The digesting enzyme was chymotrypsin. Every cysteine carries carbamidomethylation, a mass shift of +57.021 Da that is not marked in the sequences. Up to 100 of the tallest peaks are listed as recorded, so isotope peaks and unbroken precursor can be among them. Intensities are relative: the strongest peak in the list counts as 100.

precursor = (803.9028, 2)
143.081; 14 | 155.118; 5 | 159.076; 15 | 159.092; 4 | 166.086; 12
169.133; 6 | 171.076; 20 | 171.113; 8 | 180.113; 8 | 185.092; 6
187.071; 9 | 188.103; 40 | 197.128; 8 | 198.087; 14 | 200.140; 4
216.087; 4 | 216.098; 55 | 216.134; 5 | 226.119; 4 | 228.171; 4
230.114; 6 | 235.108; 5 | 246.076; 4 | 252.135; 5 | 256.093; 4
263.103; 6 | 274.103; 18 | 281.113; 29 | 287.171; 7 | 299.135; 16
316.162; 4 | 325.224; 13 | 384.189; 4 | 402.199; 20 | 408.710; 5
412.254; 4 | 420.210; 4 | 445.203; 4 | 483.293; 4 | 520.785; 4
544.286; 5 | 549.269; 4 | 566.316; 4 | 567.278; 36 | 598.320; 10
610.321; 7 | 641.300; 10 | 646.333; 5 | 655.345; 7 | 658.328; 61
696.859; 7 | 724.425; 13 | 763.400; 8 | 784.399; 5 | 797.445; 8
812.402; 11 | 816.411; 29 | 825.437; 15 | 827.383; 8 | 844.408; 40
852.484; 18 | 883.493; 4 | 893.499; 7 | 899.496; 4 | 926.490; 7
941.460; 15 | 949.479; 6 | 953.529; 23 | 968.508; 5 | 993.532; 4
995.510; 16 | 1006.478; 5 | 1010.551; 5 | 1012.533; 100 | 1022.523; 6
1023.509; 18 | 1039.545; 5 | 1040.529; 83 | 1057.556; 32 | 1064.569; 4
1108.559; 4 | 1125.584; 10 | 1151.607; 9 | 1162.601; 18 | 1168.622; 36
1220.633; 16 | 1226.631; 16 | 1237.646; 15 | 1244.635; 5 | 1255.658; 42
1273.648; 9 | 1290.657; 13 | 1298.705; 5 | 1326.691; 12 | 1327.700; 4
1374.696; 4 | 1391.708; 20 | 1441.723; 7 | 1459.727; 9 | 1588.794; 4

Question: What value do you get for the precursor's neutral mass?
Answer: Multiplying (m/z − 1.00728) by 2 gives a neutral mass of 1605.791 Da.

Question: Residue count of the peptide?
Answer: It contains 14 residues.

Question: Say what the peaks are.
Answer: 166.086 is y1; 281.113 is y2; 567.278 is y5; 763.400 is y7; 949.479 is y8; 1162.601 is y10; 1290.657 is y11; 1391.708 is y12; 216.098 is b2; 445.203 is b4; 658.328 is b6; 844.408 is b7; 941.460 is b8; 1040.529 is b9; 1168.622 is b10; 1255.658 is b11; 1326.691 is b12; 1441.723 is b13; 263.103 is y2-H2O; 549.269 is y5-H2O; 544.286 is y9-H2O²⁺; 198.087 is b2-H2O; 299.135 is b3-H2O; 641.300 is b6-NH3; 827.383 is b7-NH3; 1022.523 is b9-H2O; 1023.509 is b9-NH3; 1151.607 is b10-NH3; 1237.646 is b11-H2O; 188.103 is a2; 816.411 is a7; 1012.533 is a9; 1298.705 is a12; 159.076 is SA internal; 169.133 is PV-CO internal; 187.071 is AD internal; 197.128 is PV internal; 216.134 is KS internal; 228.171 is VK internal; 230.114 is TQ internal; 256.093 is SAD-H2O internal; 274.103 is SAD internal; 287.171 is KSA internal; 325.224 is PVK internal; 402.199 is KSAD internal; 412.254 is PVKS internal; 483.293 is PVKSA internal; 598.320 is PVKSAD internal; 159.092 is imm(W); 1327.700 is b12 13C

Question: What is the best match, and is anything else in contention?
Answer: NTTQGRWPVKSADF
Posterior probability: 99%

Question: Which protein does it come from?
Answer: Large ribosomal subunit protein uL22 (rpl-17, Q9BL19), residues 79 to 92.

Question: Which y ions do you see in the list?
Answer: y1, y2, y5, y7, y8, y10, y11 and y12.

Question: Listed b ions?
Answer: b2, b4, b6, b7, b8, b9, b10, b11, b12 and b13.